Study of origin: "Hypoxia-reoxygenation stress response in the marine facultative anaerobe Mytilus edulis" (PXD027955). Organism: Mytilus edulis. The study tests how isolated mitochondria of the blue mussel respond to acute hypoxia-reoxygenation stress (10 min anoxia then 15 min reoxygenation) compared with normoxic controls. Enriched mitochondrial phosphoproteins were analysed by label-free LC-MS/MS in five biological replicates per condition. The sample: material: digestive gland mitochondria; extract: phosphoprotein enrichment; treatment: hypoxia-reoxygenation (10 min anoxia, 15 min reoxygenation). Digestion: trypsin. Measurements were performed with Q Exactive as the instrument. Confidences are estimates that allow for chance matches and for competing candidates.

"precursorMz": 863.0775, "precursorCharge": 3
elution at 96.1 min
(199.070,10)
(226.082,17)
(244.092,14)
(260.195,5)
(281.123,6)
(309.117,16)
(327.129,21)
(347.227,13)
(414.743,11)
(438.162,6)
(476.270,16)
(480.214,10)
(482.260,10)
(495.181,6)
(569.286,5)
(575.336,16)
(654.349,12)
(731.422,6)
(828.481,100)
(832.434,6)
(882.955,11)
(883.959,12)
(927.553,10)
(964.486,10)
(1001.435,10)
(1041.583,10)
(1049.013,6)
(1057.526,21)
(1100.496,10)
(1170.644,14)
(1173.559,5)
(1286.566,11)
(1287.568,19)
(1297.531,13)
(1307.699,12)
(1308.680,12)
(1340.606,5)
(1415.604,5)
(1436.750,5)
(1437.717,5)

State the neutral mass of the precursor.
2586.211 Da, obtained as 3 × (m/z − 1.00728).

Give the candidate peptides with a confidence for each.
ENTEGEYTNLEHENVPGVVESLK 0.99

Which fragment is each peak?
- 260.20: y2 +LK
- 347.23: y3 +S
- 476.27: y4 +E
- 575.34: y5 +V
- 731.42: y7 +GV
- 828.48: y8 +P
- 414.74: y8²⁺
- 927.55: y9 +V
- 1041.58: y10 +N
- 1170.64: y11 +E
- 1307.70: y12 +H
- 654.35: y12²⁺
- 1436.75: y13 +E
- 832.43: y15²⁺ +NL
- 882.96: y16²⁺ +T
- 964.49: y17²⁺ +Y
- 1057.53: y19²⁺ +GE
- 244.09: b2 +EN
- 1049.01: y19-NH3²⁺
- 226.08: b2-H2O
- 327.13: b3-H2O
- 482.26: int PGVVE

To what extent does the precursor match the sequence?
A theoretical m/z of 863.0768 puts the error at +0.8 ppm.